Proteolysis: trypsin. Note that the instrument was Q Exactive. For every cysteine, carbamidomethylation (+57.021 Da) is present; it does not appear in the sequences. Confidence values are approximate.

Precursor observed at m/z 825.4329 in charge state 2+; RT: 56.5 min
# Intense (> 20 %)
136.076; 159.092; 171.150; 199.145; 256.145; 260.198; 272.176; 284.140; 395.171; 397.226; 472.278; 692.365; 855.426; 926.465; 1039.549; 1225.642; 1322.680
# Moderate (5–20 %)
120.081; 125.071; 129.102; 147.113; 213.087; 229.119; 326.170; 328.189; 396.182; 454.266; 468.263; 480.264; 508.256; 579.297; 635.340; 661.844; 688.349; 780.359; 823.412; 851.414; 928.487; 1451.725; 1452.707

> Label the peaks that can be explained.
* 129.102 = y1-H2O
* 136.076 = Y immonium
* 147.113 = y1
* 159.092 = W immonium
* 171.150 = a2
* 199.145 = b2
* 213.087 = PN[Deamidated] internal
* 229.119 = VE internal
* 256.145 = PW-CO internal
* 260.198 = y2
* 284.140 = PW internal
* 326.170 = VEP internal
* 328.189 = b3
* 397.226 = PWI internal
* 454.266 = y4-H2O
* 468.263 = PWIA internal
* 472.278 = y4
* 635.340 = y5
* 661.844 = y11(2+)
* 688.349 = PWIAYG internal
* 692.365 = y6
* 855.426 = y7
* 926.465 = y8
* 1039.549 = y9
* 1322.680 = y11
* 1451.725 = y12

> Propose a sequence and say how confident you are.
VVEPWIAYGYPN[Deamidated]LK, probability 99%

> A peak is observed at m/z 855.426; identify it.
m/z 855.426 is identified as y7, representing the last 7 residues (YGYPNLK), charge 1+.

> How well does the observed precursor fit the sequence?
The expected m/z is 825.4323, making the error +0.7 ppm.